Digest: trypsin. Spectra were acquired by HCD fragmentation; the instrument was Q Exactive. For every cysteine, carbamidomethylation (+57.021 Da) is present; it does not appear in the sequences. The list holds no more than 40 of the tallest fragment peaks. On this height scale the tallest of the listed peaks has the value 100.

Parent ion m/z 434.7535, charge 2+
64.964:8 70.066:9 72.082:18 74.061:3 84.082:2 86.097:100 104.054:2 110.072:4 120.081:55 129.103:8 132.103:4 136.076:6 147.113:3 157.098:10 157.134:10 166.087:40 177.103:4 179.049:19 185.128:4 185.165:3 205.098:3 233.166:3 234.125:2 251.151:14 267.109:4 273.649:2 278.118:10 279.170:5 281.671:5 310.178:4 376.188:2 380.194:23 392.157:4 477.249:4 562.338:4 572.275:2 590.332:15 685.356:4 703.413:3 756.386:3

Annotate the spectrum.
166.087 [y1 +F], 279.170 [y2 +L], 251.151 [b2 +IH], 380.194 [b3 +E], 477.249 [b4 +P], 590.332 [b5 +I], 703.413 [b6 +L], 562.338 [a5], 267.109 [int(HE)], 70.066 [immonium P], 86.097 [immonium L/I], 110.072 [immonium H], 120.081 [immonium F]

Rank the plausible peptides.
IHEPILF, probability 0.95

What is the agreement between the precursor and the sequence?
A theoretical m/z of 434.7500 puts the error at +8.1 ppm.